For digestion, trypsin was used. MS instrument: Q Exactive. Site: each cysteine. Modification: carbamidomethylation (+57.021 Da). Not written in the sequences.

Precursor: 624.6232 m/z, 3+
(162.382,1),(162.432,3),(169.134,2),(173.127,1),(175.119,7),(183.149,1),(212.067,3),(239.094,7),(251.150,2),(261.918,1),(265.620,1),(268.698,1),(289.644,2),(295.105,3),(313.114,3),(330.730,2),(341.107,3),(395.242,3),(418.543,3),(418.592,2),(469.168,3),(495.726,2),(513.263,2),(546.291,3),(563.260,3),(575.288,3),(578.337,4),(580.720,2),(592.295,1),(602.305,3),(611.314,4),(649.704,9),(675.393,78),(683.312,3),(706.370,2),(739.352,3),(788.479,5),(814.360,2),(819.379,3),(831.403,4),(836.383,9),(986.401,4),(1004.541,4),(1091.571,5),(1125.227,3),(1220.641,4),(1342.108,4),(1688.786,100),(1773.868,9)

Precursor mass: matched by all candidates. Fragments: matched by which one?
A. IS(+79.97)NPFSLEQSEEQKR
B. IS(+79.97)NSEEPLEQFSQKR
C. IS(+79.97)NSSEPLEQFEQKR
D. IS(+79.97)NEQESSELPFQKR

The answer is D.

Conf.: 99%
Labelled peaks: y5+ = 675.393 | y1+ = 175.119 | y9+ = 1091.571 | y6+ = 788.479 | b9-H3PO4+ = 986.401 | y4+ = 578.337 | y10+ = 1220.641 | y8+ = 1004.541 | y9++ = 546.291 | b6-H3PO4+ = 683.312 | y10-NH3++ = 602.305